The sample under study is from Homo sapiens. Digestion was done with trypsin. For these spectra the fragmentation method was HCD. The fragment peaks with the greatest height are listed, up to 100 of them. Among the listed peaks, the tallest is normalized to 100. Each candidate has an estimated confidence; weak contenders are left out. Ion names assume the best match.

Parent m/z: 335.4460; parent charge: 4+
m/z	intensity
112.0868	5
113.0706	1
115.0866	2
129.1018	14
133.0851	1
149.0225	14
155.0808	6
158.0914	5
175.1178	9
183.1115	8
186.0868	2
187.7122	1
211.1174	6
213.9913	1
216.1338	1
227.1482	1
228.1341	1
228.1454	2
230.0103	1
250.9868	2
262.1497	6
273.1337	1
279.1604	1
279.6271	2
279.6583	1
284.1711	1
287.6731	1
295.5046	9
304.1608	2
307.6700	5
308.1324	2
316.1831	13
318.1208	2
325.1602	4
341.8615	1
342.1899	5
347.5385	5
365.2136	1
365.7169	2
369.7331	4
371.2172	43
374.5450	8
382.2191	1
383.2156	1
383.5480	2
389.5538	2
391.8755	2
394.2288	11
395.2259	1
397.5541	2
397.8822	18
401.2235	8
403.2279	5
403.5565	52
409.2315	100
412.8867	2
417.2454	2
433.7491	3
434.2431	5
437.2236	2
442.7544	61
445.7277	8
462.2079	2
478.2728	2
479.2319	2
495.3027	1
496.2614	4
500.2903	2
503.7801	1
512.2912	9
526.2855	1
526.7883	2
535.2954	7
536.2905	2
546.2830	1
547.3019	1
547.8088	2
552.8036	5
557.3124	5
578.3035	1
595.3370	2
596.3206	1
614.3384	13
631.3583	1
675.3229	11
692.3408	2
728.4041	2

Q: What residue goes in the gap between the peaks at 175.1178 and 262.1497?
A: The gap is 87.0319, which matches serine (S), residue mass 87.0320.

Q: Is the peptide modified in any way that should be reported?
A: No, none to report.

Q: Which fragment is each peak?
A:
409.2315,y12+++
442.7544,y9++
371.2172,y11+++
316.1831,y6++
614.3384,y6-NH3
394.2288,y8++
295.5046,y9+++
512.2912,y10-NH3++
175.1178,y1
401.2235,y3-NH3
535.2954,b5-NH3
262.1497,y2
155.0808,internal PG
307.6700,y6-NH3++
434.2431,y9-NH3++
347.5385,y10+++
158.0914,y1-NH3
557.3124,y5-NH3
112.0868,Imm-R-NH3
433.7491,y9-H2O++
500.2903,y4-NH3
365.7169,y7++
547.8088,y11-NH3++
186.0868,internal NA
228.1454,internal AR
287.6731,y5++
631.3583,y6
383.2156,b8++
228.1341,b2
279.1604,y5-NH3++
382.2191,internal ARPG

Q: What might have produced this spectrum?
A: LNARPGVGGVRSR
Reliability: 99%